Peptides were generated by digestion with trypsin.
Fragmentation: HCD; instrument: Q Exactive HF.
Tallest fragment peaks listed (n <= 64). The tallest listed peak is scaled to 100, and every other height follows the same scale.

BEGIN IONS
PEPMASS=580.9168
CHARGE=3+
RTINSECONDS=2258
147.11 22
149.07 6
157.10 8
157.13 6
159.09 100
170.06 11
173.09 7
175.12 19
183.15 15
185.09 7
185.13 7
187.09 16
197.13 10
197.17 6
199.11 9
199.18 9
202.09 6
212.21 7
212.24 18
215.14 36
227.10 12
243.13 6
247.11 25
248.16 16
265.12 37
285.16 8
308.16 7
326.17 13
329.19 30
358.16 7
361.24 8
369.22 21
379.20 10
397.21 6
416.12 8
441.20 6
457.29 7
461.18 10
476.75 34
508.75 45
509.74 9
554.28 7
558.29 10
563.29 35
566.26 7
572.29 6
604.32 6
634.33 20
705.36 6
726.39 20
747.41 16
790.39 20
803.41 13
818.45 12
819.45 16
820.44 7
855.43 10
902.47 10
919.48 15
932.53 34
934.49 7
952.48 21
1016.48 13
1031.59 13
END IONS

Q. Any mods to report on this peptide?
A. Yes, it has oxidation on M10.

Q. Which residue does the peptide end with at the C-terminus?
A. That is arginine (R).

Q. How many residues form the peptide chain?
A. It contains 14 residues.

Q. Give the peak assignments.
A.
175.12,y1 +R
329.19,y3 +PG
457.29,y4 +K
604.32,y5 +M(ox)
790.39,y7 +GE
1016.48,y9 +PE
508.75,y9++
566.26,y10++ +D
726.39,y7-CH4SO
855.43,y8-CH4SO
952.48,y9-CH4SO
476.75,y9-CH4SO++
461.18,b3-H2O
265.12,a2
159.09,W immonium

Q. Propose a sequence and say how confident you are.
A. EYWMDPEGEM(ox)KPGR [99%]
Likely also present: EITALAPSTMK, charge 2, m/z 581.31; its peaks: y1 147.11, b2 243.13, y3 379.20, y5 563.29, y6 634.33, y7 747.41